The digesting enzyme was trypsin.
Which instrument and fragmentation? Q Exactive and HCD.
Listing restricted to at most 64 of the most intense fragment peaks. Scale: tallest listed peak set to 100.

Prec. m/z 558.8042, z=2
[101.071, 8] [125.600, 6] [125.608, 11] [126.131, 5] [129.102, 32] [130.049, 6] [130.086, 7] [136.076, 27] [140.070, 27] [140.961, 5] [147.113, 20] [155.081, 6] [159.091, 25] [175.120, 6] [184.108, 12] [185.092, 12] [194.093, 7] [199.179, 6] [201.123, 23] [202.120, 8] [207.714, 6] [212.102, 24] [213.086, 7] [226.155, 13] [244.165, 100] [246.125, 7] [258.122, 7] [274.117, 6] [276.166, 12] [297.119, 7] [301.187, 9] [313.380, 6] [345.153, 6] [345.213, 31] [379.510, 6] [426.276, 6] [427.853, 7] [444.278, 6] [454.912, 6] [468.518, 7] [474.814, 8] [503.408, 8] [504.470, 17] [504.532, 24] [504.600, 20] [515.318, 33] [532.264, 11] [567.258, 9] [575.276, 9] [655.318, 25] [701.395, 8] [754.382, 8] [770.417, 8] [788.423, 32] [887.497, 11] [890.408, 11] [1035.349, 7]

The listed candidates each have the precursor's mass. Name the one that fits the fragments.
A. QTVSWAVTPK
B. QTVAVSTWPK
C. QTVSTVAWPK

QTVSWAVTPK, candidate A. Matched b and y fragment ions: 8 for A, 4 for B and 5 for C.

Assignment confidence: 99%
Peak annotations:
| m/z | ion |
|---|---|
| 244.165 | y2 |
| 515.318 | y5 |
| 788.423 | y7 |
| 129.102 | y1-H2O |
| 345.213 | y3 |
| 159.091 | immonium W |
| 655.318 | b6-H2O |
| 212.102 | b2-H2O |
| 201.123 | TV internal |
| 147.113 | y1 |
| 226.155 | y2-H2O |
| 887.497 | y8 |
| 301.187 | a3 |
| 701.395 | y6 |
| 202.120 | a2 |
| 101.071 | a1 |
| 754.382 | b7-H2O |
| 770.417 | y7-H2O |
| 213.086 | b2-NH3 |
| 246.125 | SW-CO internal |
| 258.122 | WA internal |
| 130.086 | y1-NH3 |
| 274.117 | SW internal |
| 444.278 | y4 |
| 345.153 | SWA internal |